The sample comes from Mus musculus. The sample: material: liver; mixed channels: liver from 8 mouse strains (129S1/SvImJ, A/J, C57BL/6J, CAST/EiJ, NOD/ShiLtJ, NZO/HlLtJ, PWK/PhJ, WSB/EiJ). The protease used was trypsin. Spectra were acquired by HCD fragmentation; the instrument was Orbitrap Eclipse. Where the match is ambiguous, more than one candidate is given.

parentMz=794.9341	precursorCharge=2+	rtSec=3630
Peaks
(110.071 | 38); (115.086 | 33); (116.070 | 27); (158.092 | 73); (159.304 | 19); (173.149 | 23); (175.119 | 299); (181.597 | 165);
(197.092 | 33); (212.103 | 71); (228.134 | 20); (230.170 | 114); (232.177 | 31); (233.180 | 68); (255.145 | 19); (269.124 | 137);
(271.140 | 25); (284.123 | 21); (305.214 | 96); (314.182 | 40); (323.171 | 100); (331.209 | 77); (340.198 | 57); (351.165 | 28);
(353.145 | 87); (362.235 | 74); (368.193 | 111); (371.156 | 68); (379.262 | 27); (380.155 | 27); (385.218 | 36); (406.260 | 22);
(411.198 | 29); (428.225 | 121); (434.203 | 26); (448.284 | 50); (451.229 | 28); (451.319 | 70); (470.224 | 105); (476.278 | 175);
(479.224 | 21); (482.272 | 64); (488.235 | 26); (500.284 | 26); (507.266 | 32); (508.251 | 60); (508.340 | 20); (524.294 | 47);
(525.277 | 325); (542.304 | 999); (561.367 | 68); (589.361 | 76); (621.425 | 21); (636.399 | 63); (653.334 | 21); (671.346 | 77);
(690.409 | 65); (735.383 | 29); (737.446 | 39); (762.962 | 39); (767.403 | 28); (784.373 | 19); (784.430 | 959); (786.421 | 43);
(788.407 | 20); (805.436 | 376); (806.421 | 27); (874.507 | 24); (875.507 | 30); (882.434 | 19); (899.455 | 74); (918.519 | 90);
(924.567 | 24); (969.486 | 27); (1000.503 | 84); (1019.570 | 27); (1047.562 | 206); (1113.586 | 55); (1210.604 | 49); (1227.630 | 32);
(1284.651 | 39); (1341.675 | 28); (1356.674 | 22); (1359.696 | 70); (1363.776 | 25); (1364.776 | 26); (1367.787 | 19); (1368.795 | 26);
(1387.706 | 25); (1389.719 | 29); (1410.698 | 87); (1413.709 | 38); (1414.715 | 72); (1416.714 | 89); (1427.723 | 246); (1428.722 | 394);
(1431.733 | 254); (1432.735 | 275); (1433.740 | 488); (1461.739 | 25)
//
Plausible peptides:
  (tmtpro)-GNLTDLEPNGVR	firm
Share of listed intensity explained: 55%
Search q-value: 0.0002
Source protein: 4-hydroxyphenylpyruvate dioxygenase (Hpd, P49429)
Position in protein: 379-390
Organism: Mus musculus
Precursor neutral mass: 1587.854 Da
Stretches of unproven order: P8-N9, G10-V11
Interpreted peaks: 158.092 = y1-NH3; 175.119 = y1; 212.103 = int PN; 228.134 = int NL; 269.124 = int PNG; 271.140 = int NGV; 305.214 = whole tag; 314.182 = y3-NH3; 331.209 = y3; 362.235 = b1; 368.193 = int PNGV; 428.225 = y4-NH3; 448.284 = a2; 476.278 = b2; 525.277 = y5-NH3; 542.304 = y5; 561.367 = a3; 589.361 = b3; 653.334 = y6-H2O; 671.346 = y6; 690.409 = b4; 767.403 = y7-NH3; 784.430 = y7; 786.421 = p-NH3++; 788.407 = b5-NH3; 805.436 = b5; 882.434 = y8-NH3; 899.455 = y8; 918.519 = b6; 1000.503 = y9; 1019.570 = a7; 1047.562 = b7; 1113.586 = y10; 1210.604 = y11-NH3; 1227.630 = y11
Likely co-fragmented peptide: (tmtpro)-ETAEAYLGK(tmtpro), 2+, precursor 795.46. Ions: 451.319 = y1; 508.340 = y2; 621.425 = y3; 735.383 = b4; 806.421 = b5; 969.486 = b6